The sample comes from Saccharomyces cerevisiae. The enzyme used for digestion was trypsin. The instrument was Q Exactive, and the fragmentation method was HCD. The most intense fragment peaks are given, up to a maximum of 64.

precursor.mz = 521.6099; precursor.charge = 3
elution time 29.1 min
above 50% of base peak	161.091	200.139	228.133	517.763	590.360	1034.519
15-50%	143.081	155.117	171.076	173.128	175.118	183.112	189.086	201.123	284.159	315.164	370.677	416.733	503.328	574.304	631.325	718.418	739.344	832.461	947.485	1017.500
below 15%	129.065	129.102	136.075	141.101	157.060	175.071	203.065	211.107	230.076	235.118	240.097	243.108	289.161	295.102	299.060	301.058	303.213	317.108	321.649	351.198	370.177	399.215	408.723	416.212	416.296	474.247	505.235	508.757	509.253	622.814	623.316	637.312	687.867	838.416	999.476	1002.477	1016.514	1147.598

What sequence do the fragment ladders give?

The precursor at m/z 521.6099 with charge 3+ has a neutral mass of 1561.808 Da.

Start at 19.018 (water plus a proton) and follow the y series from the C-terminus:
y1 175.118: +156.100 = R
y2 303.213: +128.095 = K
y3 416.296: +113.083 = L/I
y4 503.328: +87.032 = S
y5 590.360: +87.032 = S
y6 718.418: +128.058 = Q
y7 832.461: +114.043 = N
y8 947.485: +115.024 = D
y9 1034.519: +87.034 = S
y10 1147.598: +113.079 = L/I
Gap between the last y ion and the whole peptide (MH+): 415.22 = a stretch of undetermined residues

Beginning at a proton (1.007), read the b ions from the N-terminus:
b2 189.086: +188.079 = a gap (could be G + M, or S + T, in either order)
b4 416.212: +227.126 = a gap (could be A + R, or L/I + N, or Q + V, in either order)

These steps get as far as (188.079 Da)(227.126 Da)LSDNQSSLKR, leaving the gaps open. L is written for L/I.

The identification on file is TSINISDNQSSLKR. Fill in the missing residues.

TS weighs 188.080, for the gap of 188.079.
IN weighs 227.127, for the gap of 227.126.
Its calculated mass is 1561.806 Da, and the precursor gives 1561.808.

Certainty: 99%
Peak identities:
175.118: y1
303.213: y2
416.296: y3
503.328: y4
590.360: y5
718.418: y6
832.461: y7
416.733: y7²⁺
947.485: y8
474.247: y8²⁺
1034.519: y9
517.763: y9²⁺
1147.598: y10
574.304: y10²⁺
631.325: y11²⁺
687.867: y12²⁺
189.086: b2
416.212: b4
200.139: y3-NH3²⁺
351.198: y6-NH3²⁺
1016.514: y9-H2O
1017.500: y9-NH3
508.757: y9-H2O²⁺
509.253: y9-NH3²⁺
622.814: y11-NH3²⁺
171.076: b2-H2O
284.159: b3-H2O
161.091: a2
157.060: int SS-H2O
173.128: int SI-CO
175.071: int SS
183.112: int SI-H2O
201.123: int SI
203.065: int SD
228.133: int IN
230.076: int DN
243.108: int NQ
315.164: int SIN
317.108: int SDN
623.316: y11-NH3²⁺+i